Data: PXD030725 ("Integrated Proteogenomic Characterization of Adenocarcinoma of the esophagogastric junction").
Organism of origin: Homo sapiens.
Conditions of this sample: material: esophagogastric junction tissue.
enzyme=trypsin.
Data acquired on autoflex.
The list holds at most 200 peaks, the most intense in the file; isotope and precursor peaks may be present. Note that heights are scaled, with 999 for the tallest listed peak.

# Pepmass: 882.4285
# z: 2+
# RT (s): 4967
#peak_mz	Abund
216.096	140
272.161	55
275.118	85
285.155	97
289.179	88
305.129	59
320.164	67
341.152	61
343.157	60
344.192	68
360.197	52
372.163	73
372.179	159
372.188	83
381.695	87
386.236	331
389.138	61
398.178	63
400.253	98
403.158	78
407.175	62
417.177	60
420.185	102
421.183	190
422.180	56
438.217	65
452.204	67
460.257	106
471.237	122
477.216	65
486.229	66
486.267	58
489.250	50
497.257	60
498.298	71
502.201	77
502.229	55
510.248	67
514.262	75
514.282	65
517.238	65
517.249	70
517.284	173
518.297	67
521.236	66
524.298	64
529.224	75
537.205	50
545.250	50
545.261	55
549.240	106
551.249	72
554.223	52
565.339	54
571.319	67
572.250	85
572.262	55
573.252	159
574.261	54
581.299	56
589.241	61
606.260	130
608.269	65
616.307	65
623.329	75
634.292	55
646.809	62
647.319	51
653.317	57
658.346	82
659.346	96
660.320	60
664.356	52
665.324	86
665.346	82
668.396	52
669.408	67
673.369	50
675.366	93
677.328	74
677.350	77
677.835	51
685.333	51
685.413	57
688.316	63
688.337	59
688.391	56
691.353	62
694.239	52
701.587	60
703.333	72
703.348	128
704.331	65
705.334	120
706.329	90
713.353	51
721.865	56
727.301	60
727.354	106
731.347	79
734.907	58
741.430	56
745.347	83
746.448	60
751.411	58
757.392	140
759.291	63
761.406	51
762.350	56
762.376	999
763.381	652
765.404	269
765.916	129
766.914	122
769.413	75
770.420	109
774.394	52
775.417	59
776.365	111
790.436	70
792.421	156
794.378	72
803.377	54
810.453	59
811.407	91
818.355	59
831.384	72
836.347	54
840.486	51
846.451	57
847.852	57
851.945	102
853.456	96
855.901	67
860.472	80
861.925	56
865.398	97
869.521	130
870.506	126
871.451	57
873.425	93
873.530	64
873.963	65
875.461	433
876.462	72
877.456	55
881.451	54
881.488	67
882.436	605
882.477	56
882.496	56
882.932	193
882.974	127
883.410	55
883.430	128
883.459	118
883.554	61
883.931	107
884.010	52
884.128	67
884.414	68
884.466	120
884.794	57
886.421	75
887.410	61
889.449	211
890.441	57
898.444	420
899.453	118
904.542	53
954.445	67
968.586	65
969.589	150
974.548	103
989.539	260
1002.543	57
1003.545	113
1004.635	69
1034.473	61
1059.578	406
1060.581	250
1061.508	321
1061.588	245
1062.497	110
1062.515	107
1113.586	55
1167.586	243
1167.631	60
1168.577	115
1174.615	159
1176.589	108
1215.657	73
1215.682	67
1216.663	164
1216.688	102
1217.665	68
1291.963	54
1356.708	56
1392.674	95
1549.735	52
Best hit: SQGVSMLYSFFMPAAK
ID confidence: secure, 99%
Theoretical neutral mass: 1762.8422 Da; Precursor error: +0.1 ppm; Explained intensity: 14%; Cleavages seen: 10 of 15; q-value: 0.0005; Protein: Ubiquitin-like modifier-activating enzyme 1 (UBA1, P22314); Taxon: Homo sapiens; Measured neutral mass: 1762.842 Da; Residues the ladder does not order: S1-Q2, G3-V4, P13-K16
Peak annotations:
b2 216.096
y3-NH3 272.161
a4 344.192
b4 372.188
y4 386.236
y5 517.284
b6-H2O 572.250
y6-NH3 647.319
y11^2 653.317
y6 664.356
b7-H2O 685.333
y12-NH3^2 688.316
b7 703.348
y7-NH3 794.378
y7 811.407
precursor-H2O^2 873.425
y8 898.444
y8 M+1 899.453
y9 1061.508
y9 M+1 1062.515
y10 1174.615
y12 1392.674